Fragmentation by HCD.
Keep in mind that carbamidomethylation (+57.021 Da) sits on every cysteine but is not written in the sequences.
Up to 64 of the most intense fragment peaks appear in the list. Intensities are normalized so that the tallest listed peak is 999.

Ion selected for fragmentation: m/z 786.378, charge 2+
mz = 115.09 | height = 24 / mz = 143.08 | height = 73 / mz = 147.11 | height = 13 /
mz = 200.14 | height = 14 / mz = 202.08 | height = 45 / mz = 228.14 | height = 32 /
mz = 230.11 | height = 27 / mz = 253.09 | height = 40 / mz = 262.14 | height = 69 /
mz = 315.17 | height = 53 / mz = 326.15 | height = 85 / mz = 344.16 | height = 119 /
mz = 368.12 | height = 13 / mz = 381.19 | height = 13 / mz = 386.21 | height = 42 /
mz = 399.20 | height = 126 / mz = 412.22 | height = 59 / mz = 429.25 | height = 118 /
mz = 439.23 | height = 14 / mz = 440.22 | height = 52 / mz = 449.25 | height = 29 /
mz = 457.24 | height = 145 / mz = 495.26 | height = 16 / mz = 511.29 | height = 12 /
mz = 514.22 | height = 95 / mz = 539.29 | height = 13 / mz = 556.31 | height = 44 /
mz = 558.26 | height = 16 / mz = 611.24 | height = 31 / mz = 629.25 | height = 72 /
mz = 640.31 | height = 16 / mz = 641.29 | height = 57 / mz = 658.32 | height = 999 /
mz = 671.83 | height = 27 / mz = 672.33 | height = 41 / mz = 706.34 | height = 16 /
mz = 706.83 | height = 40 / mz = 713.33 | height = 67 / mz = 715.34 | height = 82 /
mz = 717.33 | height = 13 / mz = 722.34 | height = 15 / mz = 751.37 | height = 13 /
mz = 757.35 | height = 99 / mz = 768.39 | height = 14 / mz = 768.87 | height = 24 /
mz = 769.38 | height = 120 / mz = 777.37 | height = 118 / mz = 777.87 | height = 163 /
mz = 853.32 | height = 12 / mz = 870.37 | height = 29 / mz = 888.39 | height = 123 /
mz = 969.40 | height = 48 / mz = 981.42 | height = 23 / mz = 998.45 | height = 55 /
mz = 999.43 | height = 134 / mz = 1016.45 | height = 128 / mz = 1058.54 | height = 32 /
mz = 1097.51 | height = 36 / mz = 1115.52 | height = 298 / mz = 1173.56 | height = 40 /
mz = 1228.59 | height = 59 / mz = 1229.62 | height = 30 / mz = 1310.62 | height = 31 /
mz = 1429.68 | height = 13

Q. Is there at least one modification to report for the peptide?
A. Modifications to report: none.

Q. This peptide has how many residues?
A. Its length is 14 residues.

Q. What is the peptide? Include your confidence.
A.
  AASNIVQMKDDHDK - near certain, 99%

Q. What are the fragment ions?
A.
ion	m/z
y1	147.11
y2	262.14
y3	399.20
y4	514.22
y5	629.25
y6	757.35
y7	888.39
y8	1016.45
y9	1115.52
y9^2	558.26
y10	1228.59
y11^2	671.83
y12	1429.68
y12^2	715.34
b2	143.08
b3	230.11
b4	344.16
b5	457.24
b6	556.31
b10	1058.54
b11	1173.56
b12	1310.62
b13^2	713.33
y3-H2O	381.19
y5-H2O	611.24
y8-H2O	998.45
y8-NH3	999.43
y9-H2O	1097.51
y12-H2O^2	706.34
y12-NH3^2	706.83
b4-H2O	326.15
b5-H2O	439.23
b5-NH3	440.22
b6-NH3	539.29
a2	115.09
a5	429.25
parent-H2O^2	777.37
parent-NH3^2	777.87
internal-NI-CO	200.14
internal-SN	202.08
internal-NI	228.14
internal-DH	253.09
internal-SNI	315.17
internal-DDH	368.12
internal-ASNI	386.21
y11^2+i	672.33

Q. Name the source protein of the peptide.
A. Proteasome subunit beta type-2 (PSMB2, P49721), residues 21 to 34.